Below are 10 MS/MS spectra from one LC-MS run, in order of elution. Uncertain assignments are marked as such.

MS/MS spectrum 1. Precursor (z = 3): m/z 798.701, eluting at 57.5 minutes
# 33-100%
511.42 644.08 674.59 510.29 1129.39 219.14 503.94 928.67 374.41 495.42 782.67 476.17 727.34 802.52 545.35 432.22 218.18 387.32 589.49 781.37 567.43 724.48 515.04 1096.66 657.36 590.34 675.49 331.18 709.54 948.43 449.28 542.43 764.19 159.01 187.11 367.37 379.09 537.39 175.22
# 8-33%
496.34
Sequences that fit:
  GM(ox)GSLGAMDQGSADRYFQGGSRK isolated at M+2: 0.25
  NMQGSSGGEVTVEMNAAPGTDLTK: 0.05
Another sequence also explains some of the peaks.
Peak assignments (first sequence):
511.42: b11++

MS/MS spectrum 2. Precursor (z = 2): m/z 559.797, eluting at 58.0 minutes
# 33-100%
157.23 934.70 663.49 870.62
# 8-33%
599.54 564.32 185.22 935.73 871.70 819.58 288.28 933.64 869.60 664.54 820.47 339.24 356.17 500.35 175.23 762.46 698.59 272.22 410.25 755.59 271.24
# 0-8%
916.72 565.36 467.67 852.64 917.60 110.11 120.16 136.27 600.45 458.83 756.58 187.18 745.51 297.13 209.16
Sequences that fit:
  ALN(deam)GVVM(ox)ELR: 0.98
Peak assignments:
157.23: a2
175.23: y1
185.22: b2
271.24: y2-NH3
272.22: a3
288.28: y2
339.24: b4-H2O
410.25: y7++
458.83: y8-H2O++
564.32: y4
565.36: y4 isotope
663.49: y5
664.54: y5 isotope
745.51: y6-NH3
762.46: y6
819.58: y7
934.70: y8
935.73: y8 isotope

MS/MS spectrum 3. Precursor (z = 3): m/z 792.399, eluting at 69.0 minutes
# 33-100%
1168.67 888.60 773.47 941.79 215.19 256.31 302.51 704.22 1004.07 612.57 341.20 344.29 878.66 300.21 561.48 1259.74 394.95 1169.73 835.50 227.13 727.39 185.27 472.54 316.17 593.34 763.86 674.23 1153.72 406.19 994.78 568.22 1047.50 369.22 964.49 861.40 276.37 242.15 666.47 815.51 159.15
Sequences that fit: none found

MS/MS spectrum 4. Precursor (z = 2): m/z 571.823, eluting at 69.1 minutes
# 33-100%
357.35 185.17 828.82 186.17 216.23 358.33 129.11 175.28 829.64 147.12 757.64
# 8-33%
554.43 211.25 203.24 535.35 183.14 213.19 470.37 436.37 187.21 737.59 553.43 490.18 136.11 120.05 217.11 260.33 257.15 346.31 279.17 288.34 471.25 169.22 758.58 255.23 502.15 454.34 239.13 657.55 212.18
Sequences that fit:
  GAGQATWLPIK isolated at M+1: 0.99
Peak assignments:
129.11: b2
147.12: y1
260.33: y2
357.35: y3
470.37: y4
757.64: y6
758.58: y6 isotope

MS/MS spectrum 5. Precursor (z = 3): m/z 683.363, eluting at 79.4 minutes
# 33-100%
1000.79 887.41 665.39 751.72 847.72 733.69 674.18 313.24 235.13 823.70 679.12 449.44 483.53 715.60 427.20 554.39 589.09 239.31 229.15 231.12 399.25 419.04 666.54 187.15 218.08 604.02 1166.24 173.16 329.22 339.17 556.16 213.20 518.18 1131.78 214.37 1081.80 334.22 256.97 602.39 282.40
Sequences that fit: unidentified

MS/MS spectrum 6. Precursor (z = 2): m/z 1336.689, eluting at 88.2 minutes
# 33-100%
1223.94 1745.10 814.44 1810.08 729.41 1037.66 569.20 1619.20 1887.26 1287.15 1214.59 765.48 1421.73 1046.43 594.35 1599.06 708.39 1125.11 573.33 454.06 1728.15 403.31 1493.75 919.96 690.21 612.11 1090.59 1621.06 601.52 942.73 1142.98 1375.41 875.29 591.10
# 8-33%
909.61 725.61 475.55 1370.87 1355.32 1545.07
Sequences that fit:
  QQVISDNAAGANDTGSTAVQVALLTAR isolated at M+1: 0.55
Peak assignments:
573.33: y5
909.61: b9-H2O
1037.66: b11-H2O
1142.98: y11
1287.15: y13
1745.10: y18
1887.26: y20

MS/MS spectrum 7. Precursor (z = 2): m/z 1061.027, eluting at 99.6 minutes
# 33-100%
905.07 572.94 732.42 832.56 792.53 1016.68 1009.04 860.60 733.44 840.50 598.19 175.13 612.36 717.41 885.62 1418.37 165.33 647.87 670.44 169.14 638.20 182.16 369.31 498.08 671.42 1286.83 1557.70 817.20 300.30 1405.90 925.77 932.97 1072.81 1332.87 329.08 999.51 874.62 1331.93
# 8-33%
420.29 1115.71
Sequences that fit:
  GVEEAM(ox)QSGPMLGFPVVDIK isolated at M+1: 0.40
  GVEEAMQSGPM(ox)LGFPVVDIK isolated at M+1: 0.10
The site of the modification is ambiguous.
Peak assignments (first sequence):
572.94: y5
817.20: y7
905.07: b9

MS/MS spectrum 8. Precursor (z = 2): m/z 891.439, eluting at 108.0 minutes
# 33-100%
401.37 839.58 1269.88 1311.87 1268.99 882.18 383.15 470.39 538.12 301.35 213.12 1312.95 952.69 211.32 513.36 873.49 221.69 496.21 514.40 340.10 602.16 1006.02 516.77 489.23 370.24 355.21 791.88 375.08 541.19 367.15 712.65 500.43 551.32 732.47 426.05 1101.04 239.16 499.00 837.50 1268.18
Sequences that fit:
  APDADPFDIPIELPRD isolated at M+1: 0.50
Peak assignments:
355.21: b4
470.39: b5
500.43: y4
839.58: y7
882.18: precursor-H2O++
952.69: y8
1311.87: y11
1312.95: y11 isotope

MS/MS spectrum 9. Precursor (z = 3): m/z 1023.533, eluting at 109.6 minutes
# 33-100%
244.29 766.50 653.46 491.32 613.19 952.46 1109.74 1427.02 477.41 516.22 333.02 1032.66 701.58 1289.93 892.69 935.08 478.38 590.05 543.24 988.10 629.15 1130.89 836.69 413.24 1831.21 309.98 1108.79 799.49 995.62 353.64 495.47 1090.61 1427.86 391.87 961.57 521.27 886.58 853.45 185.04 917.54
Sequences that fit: unknown

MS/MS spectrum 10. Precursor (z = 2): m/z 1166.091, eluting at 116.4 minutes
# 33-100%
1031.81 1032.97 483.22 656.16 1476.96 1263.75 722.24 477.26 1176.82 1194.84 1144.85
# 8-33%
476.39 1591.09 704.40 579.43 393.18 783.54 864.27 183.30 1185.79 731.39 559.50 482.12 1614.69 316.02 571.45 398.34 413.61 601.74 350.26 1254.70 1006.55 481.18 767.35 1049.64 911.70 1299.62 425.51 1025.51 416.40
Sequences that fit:
  EDPAAEQLGM(ox)QIPGITLDFIR isolated at M+1: 0.35
Peak assignments:
911.70: b9
1031.81: y9
1144.85: y10
1299.62: b12
1476.96: y13

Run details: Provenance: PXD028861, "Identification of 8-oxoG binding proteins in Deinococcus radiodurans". Origin (species): Deinococcus radiodurans R1 = ATCC 13939 = DSM 20539. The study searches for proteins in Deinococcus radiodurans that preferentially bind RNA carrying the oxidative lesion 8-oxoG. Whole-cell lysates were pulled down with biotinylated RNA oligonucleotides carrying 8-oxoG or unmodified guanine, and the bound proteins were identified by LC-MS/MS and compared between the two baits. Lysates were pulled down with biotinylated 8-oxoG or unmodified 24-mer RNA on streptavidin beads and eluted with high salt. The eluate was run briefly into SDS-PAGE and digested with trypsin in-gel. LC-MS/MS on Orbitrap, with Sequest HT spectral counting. The sample: strain: R1 (ATCC 13939); material: whole-cell lysate; genotype: wild type; treatment: 8-oxoG-modified RNA bait; medium: TGY; time: harvested at OD600 0.8; extract: RNA affinity pull-down eluate. The protein sample was treated with trypsin for digestion. Frag. method: HCD. Fragment m/z values are accurate only to about 0.5.